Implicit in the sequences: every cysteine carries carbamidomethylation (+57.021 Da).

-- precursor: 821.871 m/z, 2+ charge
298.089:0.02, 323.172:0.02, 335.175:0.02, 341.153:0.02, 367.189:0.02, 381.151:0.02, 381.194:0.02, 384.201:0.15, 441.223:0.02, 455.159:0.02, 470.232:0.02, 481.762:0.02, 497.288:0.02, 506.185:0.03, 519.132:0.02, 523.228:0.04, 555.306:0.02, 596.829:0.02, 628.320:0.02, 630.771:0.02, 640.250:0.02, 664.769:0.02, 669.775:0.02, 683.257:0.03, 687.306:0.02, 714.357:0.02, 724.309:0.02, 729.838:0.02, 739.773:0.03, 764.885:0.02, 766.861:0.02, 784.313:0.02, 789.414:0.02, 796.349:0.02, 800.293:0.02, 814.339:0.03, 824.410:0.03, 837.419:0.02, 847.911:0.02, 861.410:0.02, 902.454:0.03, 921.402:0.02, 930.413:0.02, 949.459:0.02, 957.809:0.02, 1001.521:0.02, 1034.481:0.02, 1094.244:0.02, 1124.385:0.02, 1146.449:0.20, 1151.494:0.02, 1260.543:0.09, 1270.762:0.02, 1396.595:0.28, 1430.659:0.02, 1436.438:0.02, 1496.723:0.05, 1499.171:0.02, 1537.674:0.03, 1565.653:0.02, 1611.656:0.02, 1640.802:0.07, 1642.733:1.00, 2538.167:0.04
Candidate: VFHIGCFVCSTCR (prob. 99%)
PTMs: only the fixed ones | Chemical formula: C70H107N21O19S3 | Calculated mass: 1641.7214 Da | Intensity explained: 57% | Bonds covered: 6 of 12 | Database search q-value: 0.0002 | Protein: Thyroid receptor-interacting protein 6 (Trip6, Q9Z1Y4) | Protein positions: 303-315 | Observed mass: 1641.727 Da
Peak labels: precursor at 1642.73, y11 at 1396.60, y9 at 1146.45, b3 at 384.20, y4 at 523.23, y5 at 683.26, b4 at 497.29, b7 at 861.41

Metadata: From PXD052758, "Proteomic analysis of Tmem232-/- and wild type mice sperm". Sample origin: Mus musculus. Sample conditions: material: sperm from caudal epididymis; time: 8 weeks old; multiplexed genotypes: Tmem232 knockout and wild type. The digestion used trypsin. Acquisition was done on timsTOF Pro. Fragment m/z values are singly charged equivalents where a charge could be assigned, and as recorded otherwise.